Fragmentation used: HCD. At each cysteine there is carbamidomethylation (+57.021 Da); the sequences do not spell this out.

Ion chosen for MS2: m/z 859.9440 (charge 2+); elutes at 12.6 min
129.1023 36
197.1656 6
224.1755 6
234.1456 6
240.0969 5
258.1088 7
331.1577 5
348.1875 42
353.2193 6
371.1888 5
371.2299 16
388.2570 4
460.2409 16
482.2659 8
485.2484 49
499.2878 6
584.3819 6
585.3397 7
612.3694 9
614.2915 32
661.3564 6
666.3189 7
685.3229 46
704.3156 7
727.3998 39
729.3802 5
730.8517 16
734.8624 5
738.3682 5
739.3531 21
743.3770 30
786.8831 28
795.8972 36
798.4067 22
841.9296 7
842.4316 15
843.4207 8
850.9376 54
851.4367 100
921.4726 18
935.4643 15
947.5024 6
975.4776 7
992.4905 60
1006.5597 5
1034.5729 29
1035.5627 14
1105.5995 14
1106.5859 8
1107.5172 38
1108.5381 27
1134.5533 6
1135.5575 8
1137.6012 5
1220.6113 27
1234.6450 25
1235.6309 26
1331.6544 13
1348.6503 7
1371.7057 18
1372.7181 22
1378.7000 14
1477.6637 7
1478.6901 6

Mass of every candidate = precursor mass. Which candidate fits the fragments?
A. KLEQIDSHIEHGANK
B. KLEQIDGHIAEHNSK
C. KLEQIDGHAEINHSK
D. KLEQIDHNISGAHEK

B
b and y ions matched: 11 for A, 24 for B, 18 for C and 12 for D.

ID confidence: 0.99
Interpreted peaks: 129.1023 = y1-H2O; 224.1755 = b2-H2O; 234.1456 = y2; 240.0969 = int EQ-H2O; 258.1088 = int EQ; 331.1577 = y3-NH3; 348.1875 = y3; 353.2193 = b3-H2O; 371.2299 = b3; 482.2659 = b4-NH3; 485.2484 = y4; 499.2878 = b4; 612.3694 = b5; 614.2915 = y5; 666.3189 = y12-NH3^2; 685.3229 = y6; 727.3998 = b6; 730.8517 = y13-NH3^2; 734.8624 = b13-NH3^2; 739.3531 = y13^2; 743.3770 = b13^2; 786.8831 = b14^2; 795.8972 = y14^2; 798.4067 = y7; 850.9376 = precursor-H2O^2; 851.4367 = precursor-NH3^2; 921.4726 = b8; 935.4643 = y8; 975.4776 = y9-NH3; 992.4905 = y9; 1034.5729 = b9; 1105.5995 = b10; 1107.5172 = y10; 1220.6113 = y11; 1234.6450 = b11; 1331.6544 = y12-NH3; 1348.6503 = y12; 1371.7057 = b12; 1372.7181 = b12 isotope